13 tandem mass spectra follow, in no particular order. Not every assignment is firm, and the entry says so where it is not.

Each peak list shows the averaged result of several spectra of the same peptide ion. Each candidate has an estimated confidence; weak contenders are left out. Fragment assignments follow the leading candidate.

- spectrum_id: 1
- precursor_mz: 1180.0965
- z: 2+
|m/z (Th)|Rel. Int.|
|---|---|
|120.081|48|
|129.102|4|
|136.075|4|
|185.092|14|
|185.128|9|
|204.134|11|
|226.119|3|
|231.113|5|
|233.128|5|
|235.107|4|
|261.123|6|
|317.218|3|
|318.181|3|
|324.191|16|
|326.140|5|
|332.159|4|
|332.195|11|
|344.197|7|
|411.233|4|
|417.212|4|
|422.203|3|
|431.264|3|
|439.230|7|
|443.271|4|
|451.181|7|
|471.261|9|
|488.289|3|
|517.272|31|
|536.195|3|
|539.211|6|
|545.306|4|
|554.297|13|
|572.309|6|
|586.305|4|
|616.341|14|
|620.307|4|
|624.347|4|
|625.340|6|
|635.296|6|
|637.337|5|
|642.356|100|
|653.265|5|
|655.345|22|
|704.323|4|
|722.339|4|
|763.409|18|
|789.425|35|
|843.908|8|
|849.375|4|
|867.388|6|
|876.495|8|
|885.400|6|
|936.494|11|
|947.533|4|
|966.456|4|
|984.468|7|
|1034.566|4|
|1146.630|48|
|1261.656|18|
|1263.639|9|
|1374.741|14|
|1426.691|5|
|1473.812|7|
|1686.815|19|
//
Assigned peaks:
204.13: y2 +GK
317.22: y3 +I
431.26: y4 +N
488.29: y5 +G
545.31: y6 +G
642.36: y7 +P
789.43: y8 +F
185.13: b2 +LA
332.20: b3 +F
635.30: b6 +STD
722.34: b7 +S
885.40: b8 +Y
984.47: b9 +V
129.10: y1-H2O
471.26: y5-NH3
625.34: y7-NH3
704.32: b7-H2O
867.39: b8-H2O
966.46: b9-H2O
235.11: int FS
326.14: int PGGN
439.23: int PGGNI
451.18: int FSTD
120.08: immonium F
136.08: immonium Y
ID: LAFSTDSYVIDPLF(+0.98)FPGGNIGK - 99%
Modifications: deamidation on F14 | Theoretical neutral mass: 2358.1784 Da

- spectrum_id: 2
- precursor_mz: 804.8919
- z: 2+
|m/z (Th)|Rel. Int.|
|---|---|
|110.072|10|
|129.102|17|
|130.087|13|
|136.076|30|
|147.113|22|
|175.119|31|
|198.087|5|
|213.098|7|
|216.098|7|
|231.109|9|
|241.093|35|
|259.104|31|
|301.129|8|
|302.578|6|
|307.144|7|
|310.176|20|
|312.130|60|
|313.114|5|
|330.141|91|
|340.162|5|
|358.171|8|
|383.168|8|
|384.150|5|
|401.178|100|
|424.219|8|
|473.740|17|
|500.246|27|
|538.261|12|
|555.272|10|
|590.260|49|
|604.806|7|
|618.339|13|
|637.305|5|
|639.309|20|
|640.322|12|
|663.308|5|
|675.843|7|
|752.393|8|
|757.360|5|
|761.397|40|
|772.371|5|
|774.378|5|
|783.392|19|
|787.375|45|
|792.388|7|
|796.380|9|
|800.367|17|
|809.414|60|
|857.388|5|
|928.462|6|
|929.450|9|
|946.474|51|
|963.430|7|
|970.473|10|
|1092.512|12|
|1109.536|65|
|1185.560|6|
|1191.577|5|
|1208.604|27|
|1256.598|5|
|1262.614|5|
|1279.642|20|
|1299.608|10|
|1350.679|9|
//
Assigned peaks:
147.11: y1 +K
310.18: y2 +Y
424.22: y3 +N
538.26: y4 +N
639.31: y5 +T
752.39: y6 +L
809.41: y7 +G
946.47: y8 +H
473.74: y8 2+
1109.54: y9 +Y
555.27: y9 2+
1208.60: y10 +V
604.81: y10 2+
1279.64: y11 +A
640.32: y11 2+
1350.68: y12 +A
675.84: y12 2+
259.10: b3 +(+43.01)-GGT
330.14: b4 +A
401.18: b5 +A
500.25: b6 +V
663.31: b7 +Y
800.37: b8 +H
857.39: b9 +G
970.47: b10 +L
1185.56: b12 +TN
1299.61: b13 +N
129.10: y1-H2O
130.09: y1-NH3
792.39: y7-NH3
928.46: y8-H2O
929.45: y8-NH3
1092.51: y9-NH3
1191.58: y10-NH3
1262.61: y11-NH3
241.09: b3-H2O
312.13: b4-H2O
383.17: b5-H2O
231.11: a3
772.37: a8
796.38: precursor-NH3 2+
198.09: int TN-H2O
216.10: int TN
301.13: int YH
110.07: immonium H
136.08: immonium Y
ID: (+43.01)-GGTAAVYHGLTNNYK - 99%
Modifications: carbamylation on the N-terminus | Theoretical neutral mass: 1607.7692 Da

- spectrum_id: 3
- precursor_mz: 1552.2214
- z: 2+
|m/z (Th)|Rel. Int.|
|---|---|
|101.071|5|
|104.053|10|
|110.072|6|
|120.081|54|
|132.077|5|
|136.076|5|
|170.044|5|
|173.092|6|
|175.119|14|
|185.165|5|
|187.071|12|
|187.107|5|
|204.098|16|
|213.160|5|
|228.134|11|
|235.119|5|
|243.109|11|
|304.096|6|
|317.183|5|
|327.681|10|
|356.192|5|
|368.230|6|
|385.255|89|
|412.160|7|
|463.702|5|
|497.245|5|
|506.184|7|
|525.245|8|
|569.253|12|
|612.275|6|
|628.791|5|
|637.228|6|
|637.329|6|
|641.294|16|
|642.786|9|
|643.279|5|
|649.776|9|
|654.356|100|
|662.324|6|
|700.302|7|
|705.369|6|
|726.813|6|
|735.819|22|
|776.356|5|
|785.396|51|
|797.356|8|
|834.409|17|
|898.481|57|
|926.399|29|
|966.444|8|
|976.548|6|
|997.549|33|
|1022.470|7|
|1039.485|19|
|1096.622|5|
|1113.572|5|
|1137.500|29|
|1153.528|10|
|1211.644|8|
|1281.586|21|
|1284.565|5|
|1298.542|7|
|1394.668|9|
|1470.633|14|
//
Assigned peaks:
175.12: y1 +R
385.26: y3 +PL
654.36: y6 +PGD
785.40: y7 +M
898.48: y8 +L
997.55: y9 +V
1096.62: y10 +V
1211.64: y11 +D
368.23: y3-NH3
637.33: y6-NH3
173.09: int AT
185.17: int VL-CO
187.07: int AD
213.16: int VL
228.13: int IN
235.12: int PH
304.10: int MGD
662.32: int PHINAE
104.05: immonium M
110.07: immonium H
120.08: immonium F
ID: DKM(+15.99)M(+15.99)ATPHINAEMGDFADVVLMPGDPLR - 55% / DKMM(+15.99)ATPHINAEM(+15.99)GDFADVVLMPGDPLR - 20% / DKM(+15.99)MATPHINAEM(+15.99)GDFADVVLMPGDPLR - 10%

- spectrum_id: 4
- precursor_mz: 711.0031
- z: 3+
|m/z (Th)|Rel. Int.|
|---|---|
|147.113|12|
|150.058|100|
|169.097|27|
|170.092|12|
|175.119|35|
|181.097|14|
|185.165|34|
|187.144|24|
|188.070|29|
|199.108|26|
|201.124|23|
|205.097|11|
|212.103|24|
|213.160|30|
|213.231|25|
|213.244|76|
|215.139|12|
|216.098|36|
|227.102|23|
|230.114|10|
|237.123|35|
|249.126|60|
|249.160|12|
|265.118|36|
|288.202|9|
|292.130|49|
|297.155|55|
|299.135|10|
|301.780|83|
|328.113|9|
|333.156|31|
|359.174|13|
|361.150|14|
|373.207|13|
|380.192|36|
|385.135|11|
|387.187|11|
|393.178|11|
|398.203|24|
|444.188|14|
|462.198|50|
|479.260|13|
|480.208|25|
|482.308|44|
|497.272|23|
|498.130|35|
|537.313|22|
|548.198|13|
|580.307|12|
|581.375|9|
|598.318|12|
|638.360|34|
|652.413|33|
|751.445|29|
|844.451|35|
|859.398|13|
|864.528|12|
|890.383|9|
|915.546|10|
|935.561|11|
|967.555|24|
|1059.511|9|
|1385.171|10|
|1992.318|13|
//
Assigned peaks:
147.11: y1 +K
537.31: y5
638.36: y6 +T
751.45: y7 +I
864.53: y8 +L
935.56: y9 +A
ID: AC(+57.02)DGCLNDEFAALITGPVHK - 90%
Modifications: carbamidomethylation on C2 | Theoretical neutral mass: 2129.9874 Da

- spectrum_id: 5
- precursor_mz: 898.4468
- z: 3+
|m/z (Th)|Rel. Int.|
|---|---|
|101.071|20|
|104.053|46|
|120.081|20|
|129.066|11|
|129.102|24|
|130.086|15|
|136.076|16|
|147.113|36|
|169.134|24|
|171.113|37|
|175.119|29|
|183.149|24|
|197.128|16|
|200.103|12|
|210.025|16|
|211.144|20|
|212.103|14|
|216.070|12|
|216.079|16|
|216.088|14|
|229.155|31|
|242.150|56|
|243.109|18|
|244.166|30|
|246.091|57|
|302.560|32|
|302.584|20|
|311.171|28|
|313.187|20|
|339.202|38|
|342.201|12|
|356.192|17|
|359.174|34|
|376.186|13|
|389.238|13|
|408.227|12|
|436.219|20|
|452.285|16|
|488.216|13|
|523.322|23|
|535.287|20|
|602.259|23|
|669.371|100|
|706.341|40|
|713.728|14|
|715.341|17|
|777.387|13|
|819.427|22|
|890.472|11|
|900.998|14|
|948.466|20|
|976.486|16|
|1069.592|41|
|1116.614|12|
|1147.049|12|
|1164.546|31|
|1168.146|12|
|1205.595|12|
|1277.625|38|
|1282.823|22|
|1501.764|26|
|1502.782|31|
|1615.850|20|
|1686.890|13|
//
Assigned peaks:
147.11: y1 +K
389.24: y3 +LE
706.34: y6 +GME
819.43: y7 +I
948.47: y8 +E
1164.55: y10 +SE
1277.63: y11 +I
488.22: b4
129.10: y1-H2O
130.09: y1-NH3
101.07: immonium Q
104.05: immonium M
ID: AM(+43.99)LQDIATLTGGTVISEEIGMELEK - 90%
Modifications: carboxylation on M2 | Theoretical neutral mass: 2692.3187 Da

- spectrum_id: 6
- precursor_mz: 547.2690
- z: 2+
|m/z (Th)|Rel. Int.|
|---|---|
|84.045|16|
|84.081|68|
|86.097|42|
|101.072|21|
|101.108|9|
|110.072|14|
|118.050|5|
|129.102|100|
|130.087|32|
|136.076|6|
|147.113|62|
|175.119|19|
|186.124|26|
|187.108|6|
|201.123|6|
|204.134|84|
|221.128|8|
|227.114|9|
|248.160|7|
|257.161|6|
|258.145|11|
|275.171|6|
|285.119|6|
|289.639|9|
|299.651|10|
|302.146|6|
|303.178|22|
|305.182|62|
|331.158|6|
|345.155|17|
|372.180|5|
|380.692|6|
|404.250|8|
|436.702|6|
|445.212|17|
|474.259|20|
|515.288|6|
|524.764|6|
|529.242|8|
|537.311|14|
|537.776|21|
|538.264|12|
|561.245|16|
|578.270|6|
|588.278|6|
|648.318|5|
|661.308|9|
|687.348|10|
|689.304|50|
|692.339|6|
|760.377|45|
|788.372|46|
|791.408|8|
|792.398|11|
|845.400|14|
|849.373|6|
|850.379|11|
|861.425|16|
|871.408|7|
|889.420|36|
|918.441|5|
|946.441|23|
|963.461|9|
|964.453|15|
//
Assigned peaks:
147.11: y1 +K
204.13: y2 +G
305.18: y3 +T
404.25: y4 +V
792.40: y7 +VC(+58.01)Q
302.15: b2 +(+58.01)-SR
129.10: y1-H2O
130.09: y1-NH3
186.12: y2-H2O
187.11: y2-NH3
258.15: y5-NH3 2+
285.12: b2-NH3
436.70: b7-H2O 2+
118.05: a1
538.26: precursor-H2O 2+
84.05: immonium Q-NH3
84.08: immonium K-NH3
101.07: immonium Q
101.11: immonium K
ID: (+58.01)-SRVC(+58.01)QVTGK - 99%
Modifications: carboxymethylation on the N-terminus and carboxymethylation on C4 | Theoretical neutral mass: 1092.5234 Da

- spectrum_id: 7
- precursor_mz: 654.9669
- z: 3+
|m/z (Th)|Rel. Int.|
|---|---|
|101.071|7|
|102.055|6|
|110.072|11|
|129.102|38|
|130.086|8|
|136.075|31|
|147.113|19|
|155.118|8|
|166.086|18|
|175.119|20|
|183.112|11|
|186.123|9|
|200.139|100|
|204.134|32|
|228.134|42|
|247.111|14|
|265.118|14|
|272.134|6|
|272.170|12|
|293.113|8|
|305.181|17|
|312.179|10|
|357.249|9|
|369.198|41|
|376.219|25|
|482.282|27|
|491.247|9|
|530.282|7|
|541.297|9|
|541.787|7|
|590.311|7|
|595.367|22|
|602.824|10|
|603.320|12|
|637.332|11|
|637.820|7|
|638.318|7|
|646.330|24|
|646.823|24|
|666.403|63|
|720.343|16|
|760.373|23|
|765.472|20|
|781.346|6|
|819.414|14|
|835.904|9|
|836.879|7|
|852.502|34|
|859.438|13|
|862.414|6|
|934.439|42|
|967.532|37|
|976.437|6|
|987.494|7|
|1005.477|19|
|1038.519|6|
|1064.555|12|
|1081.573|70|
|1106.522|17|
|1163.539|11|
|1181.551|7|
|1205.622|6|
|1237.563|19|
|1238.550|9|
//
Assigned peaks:
175.12: y1 +R
312.18: y2 +H
530.28: y4 +FA
760.37: y6 +TE
859.44: y7 +V
987.49: y8 +Q
247.11: b2 +V(+15.99)M
101.07: immonium Q
102.06: immonium E
110.07: immonium H
ID: V(+15.99)MVEGEDEAQVTEFAHR - 90%
Modifications: oxidation on V1 | Theoretical neutral mass: 1961.8789 Da

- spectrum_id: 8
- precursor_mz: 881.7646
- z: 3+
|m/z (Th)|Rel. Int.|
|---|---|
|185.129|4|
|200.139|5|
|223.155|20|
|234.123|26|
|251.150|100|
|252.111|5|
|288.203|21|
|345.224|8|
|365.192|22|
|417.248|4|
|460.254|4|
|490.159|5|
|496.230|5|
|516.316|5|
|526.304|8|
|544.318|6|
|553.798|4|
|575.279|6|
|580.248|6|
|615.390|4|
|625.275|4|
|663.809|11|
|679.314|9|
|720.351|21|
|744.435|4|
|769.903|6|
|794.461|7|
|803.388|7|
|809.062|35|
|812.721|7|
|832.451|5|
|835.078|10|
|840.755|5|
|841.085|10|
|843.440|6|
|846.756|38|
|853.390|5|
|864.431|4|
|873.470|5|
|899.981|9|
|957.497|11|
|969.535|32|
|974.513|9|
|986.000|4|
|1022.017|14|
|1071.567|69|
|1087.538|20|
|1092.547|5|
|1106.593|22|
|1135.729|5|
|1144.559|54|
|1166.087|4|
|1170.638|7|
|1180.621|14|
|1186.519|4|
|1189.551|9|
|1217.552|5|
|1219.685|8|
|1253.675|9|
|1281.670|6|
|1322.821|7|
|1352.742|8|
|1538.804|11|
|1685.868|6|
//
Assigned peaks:
288.20: y2 +IR
417.25: y3 +E
516.32: y4 +V
615.39: y5 +V
744.44: y6 +E
873.47: y7 +E
974.51: y8 +T
1071.57: y9 +P
1170.64: y10 +V
251.15: b2 +LH
365.19: b3 +N
496.23: b4 +M
625.28: b5 +E
853.39: b7 +DL
1186.52: b10 +FGE
957.50: y8-NH3
223.16: a2
490.16: int NMED
ID: LHNMEDLFGEVM(+57.02)VPTEEVVEIR - 98%
Modifications: carbamidomethylation on M12 | Theoretical neutral mass: 2642.2720 Da

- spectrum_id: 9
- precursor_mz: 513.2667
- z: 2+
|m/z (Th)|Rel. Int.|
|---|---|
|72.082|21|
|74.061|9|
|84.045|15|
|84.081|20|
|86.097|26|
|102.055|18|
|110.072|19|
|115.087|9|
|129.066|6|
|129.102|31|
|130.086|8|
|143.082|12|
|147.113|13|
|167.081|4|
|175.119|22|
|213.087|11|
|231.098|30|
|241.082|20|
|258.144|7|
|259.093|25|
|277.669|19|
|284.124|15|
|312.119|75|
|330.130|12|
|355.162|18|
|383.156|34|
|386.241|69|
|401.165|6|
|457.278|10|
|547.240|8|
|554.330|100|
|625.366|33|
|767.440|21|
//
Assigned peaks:
147.11: y1 +K
386.24: y4 +PAA
457.28: y5 +A
554.33: y6 +P
277.67: y6 2+
625.37: y7 +A
767.44: y9 +AA
259.09: b2 +Q(+0.98)E
330.13: b3 +A
401.17: b4 +A
129.10: y1-H2O
130.09: y1-NH3
241.08: b2-H2O
312.12: b3-H2O
383.16: b4-H2O
102.06: a1
231.10: a2
115.09: int AA-CO
143.08: int AA
84.05: immonium E-H2O
84.08: immonium K-NH3
ID: Q(+0.98)EAAAPAPAAK - 99%
Modifications: deamidation on Q1 | Theoretical neutral mass: 1024.5189 Da

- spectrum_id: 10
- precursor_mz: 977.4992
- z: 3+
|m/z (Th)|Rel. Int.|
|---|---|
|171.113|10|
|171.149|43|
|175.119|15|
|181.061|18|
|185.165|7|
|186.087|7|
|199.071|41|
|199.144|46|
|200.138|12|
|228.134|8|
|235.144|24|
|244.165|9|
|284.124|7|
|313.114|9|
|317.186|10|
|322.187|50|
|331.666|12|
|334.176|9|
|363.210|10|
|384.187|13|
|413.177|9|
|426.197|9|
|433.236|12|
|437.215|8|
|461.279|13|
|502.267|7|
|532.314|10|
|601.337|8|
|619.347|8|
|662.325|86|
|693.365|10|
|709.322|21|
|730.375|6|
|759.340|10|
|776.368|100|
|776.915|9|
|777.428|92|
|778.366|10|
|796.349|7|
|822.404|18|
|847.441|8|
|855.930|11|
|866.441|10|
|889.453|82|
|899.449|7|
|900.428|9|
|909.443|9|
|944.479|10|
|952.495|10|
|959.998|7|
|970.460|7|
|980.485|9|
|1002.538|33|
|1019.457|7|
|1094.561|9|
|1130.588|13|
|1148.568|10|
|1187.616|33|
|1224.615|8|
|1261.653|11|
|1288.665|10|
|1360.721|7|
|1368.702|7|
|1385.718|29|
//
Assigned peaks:
175.12: y1 +R
322.19: y2 +F
437.22: y3 +D
662.33: y5 +PQ
331.67: y5 2+
776.37: y6 +N
889.45: y7 +I
1002.54: y8 +L
1130.59: y9 +Q
1187.62: y10 +G
1288.67: y11 +T
1385.72: y12 +P
693.37: y12 2+
855.93: y15 2+ +PNN
899.45: y16 2+ +S
759.34: y6-NH3
1368.70: y12-NH3
970.46: y17-H2O 2+
171.15: int VV-CO
186.09: int GQ
199.14: int VV
200.14: int IN-CO
228.13: int IN
384.19: int PTGQ
413.18: int SPNN
461.28: int VVYV
ID: LDGVKVVYVC(+57.02)SPNNPTGQLINPQDFR - 99%
Modifications: carbamidomethylation on C10 | Theoretical neutral mass: 2929.4756 Da

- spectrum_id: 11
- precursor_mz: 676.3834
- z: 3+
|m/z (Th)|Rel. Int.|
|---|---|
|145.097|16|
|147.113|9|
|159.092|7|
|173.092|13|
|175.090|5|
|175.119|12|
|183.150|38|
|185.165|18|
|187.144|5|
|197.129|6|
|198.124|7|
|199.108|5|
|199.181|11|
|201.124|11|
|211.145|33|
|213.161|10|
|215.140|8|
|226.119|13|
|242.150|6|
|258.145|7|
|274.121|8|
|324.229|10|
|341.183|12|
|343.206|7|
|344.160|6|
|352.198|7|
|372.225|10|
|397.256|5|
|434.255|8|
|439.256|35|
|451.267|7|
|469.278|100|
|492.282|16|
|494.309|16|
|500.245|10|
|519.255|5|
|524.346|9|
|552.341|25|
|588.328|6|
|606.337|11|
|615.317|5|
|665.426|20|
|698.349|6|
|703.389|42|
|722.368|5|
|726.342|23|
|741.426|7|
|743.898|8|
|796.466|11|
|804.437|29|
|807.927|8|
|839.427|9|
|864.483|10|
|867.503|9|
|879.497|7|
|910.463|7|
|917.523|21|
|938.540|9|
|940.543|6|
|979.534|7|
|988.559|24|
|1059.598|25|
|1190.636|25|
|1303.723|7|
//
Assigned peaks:
147.11: y1 +K
372.23: y3 +PQ
469.28: y4 +P
606.34: y5 +H
703.39: y6 +P
352.20: y6 2+
804.44: y7 +T
917.52: y8 +L
988.56: y9 +A
1059.60: y10 +A
1190.64: y11 +M
1303.72: y12 +I
879.50: y16 2+
173.09: b2 +AT
258.15: y2-NH3
451.27: y4-H2O
145.10: a2
242.15: a3
183.15: int PL-CO
187.14: int LT-CO
197.13: int LT-H2O
198.12: int PQ-CO
199.11: int TP
211.15: int PL
215.14: int LT
226.12: int PQ
274.12: int MAA
324.23: int PLL
439.26: int PLLD
552.34: int PLLDL
665.43: int PLLDLI
ID: ATPLLDLIMAALTPHPPQK - 99%
Modifications: none | Theoretical neutral mass: 2026.1285 Da

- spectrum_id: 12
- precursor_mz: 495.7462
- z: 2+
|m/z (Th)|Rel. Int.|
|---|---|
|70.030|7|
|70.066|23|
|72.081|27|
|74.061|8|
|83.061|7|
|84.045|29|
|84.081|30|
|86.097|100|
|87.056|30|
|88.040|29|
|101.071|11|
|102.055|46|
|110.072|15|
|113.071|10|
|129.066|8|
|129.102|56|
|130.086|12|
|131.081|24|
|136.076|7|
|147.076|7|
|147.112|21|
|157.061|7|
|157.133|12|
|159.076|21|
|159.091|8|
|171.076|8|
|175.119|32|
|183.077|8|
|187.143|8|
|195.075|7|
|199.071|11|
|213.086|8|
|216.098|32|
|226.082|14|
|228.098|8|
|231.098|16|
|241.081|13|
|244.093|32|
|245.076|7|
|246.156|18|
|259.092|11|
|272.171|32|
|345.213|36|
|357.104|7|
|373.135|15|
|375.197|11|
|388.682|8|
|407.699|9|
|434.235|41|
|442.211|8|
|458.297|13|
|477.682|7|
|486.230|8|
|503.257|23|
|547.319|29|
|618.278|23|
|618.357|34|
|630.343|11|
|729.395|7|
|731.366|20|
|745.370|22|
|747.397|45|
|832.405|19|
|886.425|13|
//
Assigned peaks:
175.12: y1 +R
246.16: y2 +A
434.24: y4 +ST
547.32: y5 +I
618.36: y6 +A
747.40: y7 +E
244.09: b2 +NE
373.14: b3 +E
729.40: y7-H2O
226.08: b2-H2O
87.06: a1
216.10: a2
74.06: immonium T
84.05: immonium E-H2O
86.10: immonium L/I
102.06: immonium E
ID: NEEAISTAR - 99%
Modifications: none | Theoretical neutral mass: 989.4778 Da

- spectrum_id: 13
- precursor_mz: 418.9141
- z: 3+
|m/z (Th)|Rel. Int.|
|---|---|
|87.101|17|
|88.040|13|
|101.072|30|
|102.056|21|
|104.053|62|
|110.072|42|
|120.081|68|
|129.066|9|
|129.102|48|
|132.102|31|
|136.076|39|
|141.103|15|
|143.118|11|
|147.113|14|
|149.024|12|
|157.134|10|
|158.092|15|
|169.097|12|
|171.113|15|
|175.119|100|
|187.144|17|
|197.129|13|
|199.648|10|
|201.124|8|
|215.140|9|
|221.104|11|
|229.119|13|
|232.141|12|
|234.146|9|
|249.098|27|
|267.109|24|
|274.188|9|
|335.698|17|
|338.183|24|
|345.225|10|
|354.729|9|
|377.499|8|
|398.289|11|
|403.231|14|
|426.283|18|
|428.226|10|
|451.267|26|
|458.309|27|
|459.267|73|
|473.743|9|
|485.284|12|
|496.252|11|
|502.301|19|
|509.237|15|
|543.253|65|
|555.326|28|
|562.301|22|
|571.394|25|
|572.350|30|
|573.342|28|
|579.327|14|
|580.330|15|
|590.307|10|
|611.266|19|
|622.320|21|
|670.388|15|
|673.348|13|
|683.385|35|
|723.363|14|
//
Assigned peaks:
175.12: y1 +R
274.19: y2 +V
459.27: y4 +GQ
572.35: y5 +L
426.28: b4
555.33: b5 +E
683.39: b6 +Q
158.09: y1-NH3
398.29: a4
101.07: immonium Q
102.06: immonium E
ID: LRGVEQLGQVR - 99%
Modifications: none | Theoretical neutral mass: 1253.7204 Da

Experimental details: The sample derives from Escherichia coli. How were the ions fragmented? By HCD.